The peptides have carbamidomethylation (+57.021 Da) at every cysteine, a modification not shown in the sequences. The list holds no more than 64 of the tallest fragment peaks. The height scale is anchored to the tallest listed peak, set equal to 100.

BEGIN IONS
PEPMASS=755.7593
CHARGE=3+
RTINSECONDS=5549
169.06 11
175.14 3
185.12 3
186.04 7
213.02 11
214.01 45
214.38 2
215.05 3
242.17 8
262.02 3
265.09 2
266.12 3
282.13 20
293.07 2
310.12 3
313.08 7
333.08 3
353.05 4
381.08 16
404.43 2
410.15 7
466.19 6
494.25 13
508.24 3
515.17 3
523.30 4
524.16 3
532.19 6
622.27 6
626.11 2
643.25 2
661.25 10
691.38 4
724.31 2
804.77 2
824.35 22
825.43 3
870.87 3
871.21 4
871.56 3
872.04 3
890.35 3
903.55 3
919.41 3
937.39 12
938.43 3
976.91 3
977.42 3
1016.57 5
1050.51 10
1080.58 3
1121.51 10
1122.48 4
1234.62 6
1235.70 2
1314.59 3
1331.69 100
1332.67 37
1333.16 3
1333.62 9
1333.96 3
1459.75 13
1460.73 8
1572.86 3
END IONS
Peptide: [Carbamyl]-AVVPDPALKPLALLYEQAASR
ID confidence: fairly high
Next best: none in contention
Backbone bonds with an ion: 18 of 20 | Neutral mass: 2264.256 Da
Ions assigned: 175.14 = y1; 186.04 = a2; 214.01 = b2; 262.02 = y2; 313.08 = b3; 333.08 = y3; 410.15 = b4; 515.17 = y5-NH3; 532.19 = y5; 622.27 = b6; 643.25 = y6-H2O; 661.25 = y6; 824.35 = y7; 825.43 = y7+i; 871.21 = y16^2; 937.39 = y8; 938.43 = y8+i; 976.91 = y18^2; 1050.51 = y9; 1121.51 = y10; 1122.48 = y10+i; 1234.62 = y11; 1235.70 = y11+i; 1314.59 = y12-NH3; 1331.69 = y12; 1332.67 = y12+i; 1459.75 = y13; 1460.73 = y13+i; 1572.86 = y14

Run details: enzyme=trypsin. Fragmented using HCD. Low-resolution MS/MS; allow 0.5 m/z on fragment masses.